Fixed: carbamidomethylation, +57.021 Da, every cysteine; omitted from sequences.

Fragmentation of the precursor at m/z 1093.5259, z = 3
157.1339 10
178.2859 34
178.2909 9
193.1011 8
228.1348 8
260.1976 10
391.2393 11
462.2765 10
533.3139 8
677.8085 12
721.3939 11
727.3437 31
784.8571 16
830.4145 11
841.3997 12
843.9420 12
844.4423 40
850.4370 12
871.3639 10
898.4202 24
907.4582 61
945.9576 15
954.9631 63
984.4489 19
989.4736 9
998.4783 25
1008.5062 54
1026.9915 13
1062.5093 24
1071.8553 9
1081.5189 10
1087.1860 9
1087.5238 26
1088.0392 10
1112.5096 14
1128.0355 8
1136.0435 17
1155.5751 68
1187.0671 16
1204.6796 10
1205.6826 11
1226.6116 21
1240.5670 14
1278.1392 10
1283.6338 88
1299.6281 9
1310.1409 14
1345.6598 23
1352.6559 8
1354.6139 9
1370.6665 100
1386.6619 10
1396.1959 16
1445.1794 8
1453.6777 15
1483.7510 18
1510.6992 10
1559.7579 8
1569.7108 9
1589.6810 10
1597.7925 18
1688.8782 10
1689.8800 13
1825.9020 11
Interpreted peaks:
y2	260.1976
y3	391.2393
y4	462.2765
y5	533.3139
y7	721.3939
y8	850.4370
y9	907.4582
y10	1008.5062
y11	1155.5751
y12	1226.6116
y13	1283.6338
y14	1370.6665
y15	1483.7510
y16	1597.7925
y18	1825.9020
y25^2	1278.1392
b8	871.3639
b9	984.4489
b11	1112.5096
b12	1240.5670
b13	1354.6139
b13^2	677.8085
b14	1453.6777
b14^2	727.3437
b15^2	784.8571
b16^2	841.3997
b17^2	898.4202
b18^2	954.9631
b19^2	998.4783
b20^2	1026.9915
b21^2	1062.5093
b22^2	1136.0435
y14-H2O	1352.6559
b18-H2O^2	945.9576
b19-H2O^2	989.4736
precursor-H2O^3	1087.5238
int(LN)	228.1348
Proposed peptide: EAEGSHIM(ox)LGAQNVDLNLSGAFTGETSAAMLK (prob. 90%)
PTMs: oxidation on M8
Elemental formula: C138H224N38O50S2
Mass error: -1.1 ppm
Matched intensity: 72%
Organism: Escherichia coli
Order taken from the database: E1-I7, G10-A11, T26-S27, L31-K32

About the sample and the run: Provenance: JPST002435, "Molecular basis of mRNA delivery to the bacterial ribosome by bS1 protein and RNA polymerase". The sample material stems from Escherichia coli. Sample conditions: fraction: peptide SEC fraction 6. Digestion: trypsin. Fragmentation was carried out by HCD, with Orbitrap Fusion Lumos as the instrument.